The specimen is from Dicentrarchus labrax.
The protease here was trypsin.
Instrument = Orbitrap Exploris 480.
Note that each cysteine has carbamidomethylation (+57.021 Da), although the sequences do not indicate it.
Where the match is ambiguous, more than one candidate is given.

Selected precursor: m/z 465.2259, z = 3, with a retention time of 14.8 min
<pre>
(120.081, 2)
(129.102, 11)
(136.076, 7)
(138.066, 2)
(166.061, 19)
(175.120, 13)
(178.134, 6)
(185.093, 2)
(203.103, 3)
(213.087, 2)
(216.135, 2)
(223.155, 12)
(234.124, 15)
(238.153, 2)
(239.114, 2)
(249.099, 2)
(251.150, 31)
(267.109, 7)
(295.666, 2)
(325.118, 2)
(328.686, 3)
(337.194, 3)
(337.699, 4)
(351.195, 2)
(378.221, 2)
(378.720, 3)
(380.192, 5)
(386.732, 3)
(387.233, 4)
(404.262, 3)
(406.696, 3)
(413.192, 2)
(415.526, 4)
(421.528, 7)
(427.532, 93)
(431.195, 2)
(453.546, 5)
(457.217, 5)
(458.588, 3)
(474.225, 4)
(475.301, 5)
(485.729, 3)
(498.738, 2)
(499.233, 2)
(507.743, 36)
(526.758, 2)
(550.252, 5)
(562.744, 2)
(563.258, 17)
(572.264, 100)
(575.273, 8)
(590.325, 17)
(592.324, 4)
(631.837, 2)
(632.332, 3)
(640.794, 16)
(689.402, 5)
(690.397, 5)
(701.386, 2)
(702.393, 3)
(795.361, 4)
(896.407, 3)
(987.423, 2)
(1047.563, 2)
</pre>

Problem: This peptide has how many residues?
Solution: Number of residues: 11.

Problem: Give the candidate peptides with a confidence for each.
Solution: LHETTGYTCRR 99%

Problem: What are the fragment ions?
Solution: 572.26: y9++, 427.53: y10+++, 507.74: y8++, 251.15: b2, 563.26: y9-H2O++, 640.79: y10++, 175.12: y1, 223.16: a2, 575.27: y4-NH3, 267.11: int HE, 136.08: immonium Y, 457.22: y7++, 380.19: b3, 795.36: y6-NH3, 474.23: y3-NH3, 406.70: y6++, 203.10: int TT, 896.41: y7-NH3, 249.10: int HE-H2O, 499.23: y8-NH3++, 239.11: int HE-CO, 185.09: int TT-H2O, 498.74: y8-H2O++